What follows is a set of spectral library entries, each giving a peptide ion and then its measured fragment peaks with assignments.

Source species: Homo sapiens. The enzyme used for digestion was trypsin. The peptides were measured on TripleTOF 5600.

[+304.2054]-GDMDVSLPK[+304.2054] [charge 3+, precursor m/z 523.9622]
[104.054,56] "immonium M"
[129.104,40]
[136.076,85]
[141.096,131]
[143.103,139]
[145.107,163]
[147.109,102]
[149.117,53]
[153.109,65]
[158.091,66]
[159.077,32]
[159.105,50]
[161.111,37]
[163.106,42]
[169.097,48]
[175.118,115]
[187.111,57]
[201.107,34]
[201.183,380]
[203.186,116]
[205.193,68]
[215.121,59]
[219.193,283]
[221.194,58]
[223.204,45]
[284.123,48]
[284.181,40]
[288.209,56]
[305.210,151] "tag ion"
[345.225,86]
[362.233,220] "b_1"
[376.254,34]
[388.269,34]
[418.291,86]
[434.252,128]
[450.307,42]
[451.316,534] "y_1"
[475.319,85]
[477.262,341] "b_2"
[530.363,39] "y_2-H2O"
[547.372,56]
[548.368,999]
[548.372,192] "y_2"
[576.372,38]
[589.351,47]
[608.302,134] "b_3"
[627.376,41]
[645.389,83]
[646.353,120]
[647.389,66]
[649.315,61]
[663.384,46]
[680.322,72]
[704.376,45]
[723.325,439] "b_4"
[724.320,69]
[744.449,47]
[763.458,39]
[812.371,45]
[818.415,32]
[822.410,60] "b_5"
[891.412,328] "b_6-H2O"
[892.387,38]
[909.428,103] "b_6"
Estimated confidence: confident

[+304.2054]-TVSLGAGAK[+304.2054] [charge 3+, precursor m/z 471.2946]
[101.072,111] "int(GA-CO)"
[129.067,202] "int(GA)"
[129.102,47]
[139.088,63]
[141.096,130]
[143.102,244]
[145.106,187]
[147.110,104]
[149.118,49]
[155.081,51]
[159.107,39]
[161.111,44]
[163.112,39]
[171.113,49] "int(LG)"
[173.129,156]
[175.120,75]
[186.088,89] "int(GAG)"
[201.126,73]
[201.183,493]
[203.184,196]
[205.192,124]
[215.123,50]
[219.195,307]
[221.197,88]
[223.202,72]
[257.139,46]
[258.147,57]
[270.145,52]
[287.679,75]
[288.160,40]
[304.224,44]
[305.210,65]
[305.213,145] "tag ion"
[362.234,165]
[388.250,566]
[406.259,414] "b_1"
[450.311,47]
[451.317,999] "y_1"
[459.325,71]
[461.306,46]
[477.333,95] "a_2"
[487.319,201] "b_2-H2O"
[505.326,360] "b_2"
[522.357,239] "y_2"
[556.337,84]
[562.348,52] "y_3-NH3"
[564.371,90] "a_3"
[573.341,42]
[574.349,886] "b_3-H2O"
[579.376,664] "y_3"
[591.356,56]
[592.360,679] "b_3"
[650.411,101] "y_4"
[687.430,80]
[687.437,39] "b_4-H2O"
[705.445,93] "b_4"
[707.430,165] "y_5"
[744.450,53] "b_5-H2O"
[762.461,536]
[762.465,74] "b_5"
[833.507,62] "b_6"
[890.519,62] "b_7"
[941.484,92]
[941.581,59]
Estimated confidence: confident